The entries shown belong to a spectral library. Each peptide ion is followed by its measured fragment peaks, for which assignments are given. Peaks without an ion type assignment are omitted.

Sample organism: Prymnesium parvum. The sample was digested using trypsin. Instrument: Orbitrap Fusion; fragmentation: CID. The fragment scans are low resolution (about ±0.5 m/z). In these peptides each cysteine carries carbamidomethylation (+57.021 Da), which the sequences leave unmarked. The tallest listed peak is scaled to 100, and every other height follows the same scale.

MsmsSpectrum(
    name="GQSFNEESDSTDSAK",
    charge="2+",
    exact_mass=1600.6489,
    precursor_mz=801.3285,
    mz=[792.15, 1182.50, 1329.50, 939.33, 663.26, 810.37, 1416.53, 521.25, 862.39, 775.27, 420.15, 1297.50, 1068.41, 534.33],
    RelativeIntensity=[100, 43, 32, 25, 20, 19, 19, 17, 13, 12, 12, 12, 11, 9],
    assignment=["parent-H2O++", "y11", "y12", "y9", "b6", "y8", "y13", "y5", "b8-NH3", "b7-NH3", "y4 or b4", "b12", "y10", "b5"]
)
How sure: almost certain

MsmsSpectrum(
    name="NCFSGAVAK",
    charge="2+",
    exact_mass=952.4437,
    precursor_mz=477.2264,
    mz=[679.45, 275.07, 468.26, 532.33, 422.21, 420.20, 445.29, 218.13, 807.50, 247.06, 317.27, 509.22, 779.41, 388.22, 790.30, 736.36, 492.14, 147.14, 620.30],
    RelativeIntensity=[100, 51, 46, 27, 14, 14, 12, 9, 6, 5, 5, 5, 4, 4, 3, 3, 3, 3, 3],
    assignment=["y7", "b2", "parent-H2O++", "y6", "b3", "y8++", "y5", "y2", "b8", "a2", "y3", "b4", "a8", "y4", "b8-NH3", "b7", "b4-NH3", "y1", "b6-NH3"]
)
How sure: almost certain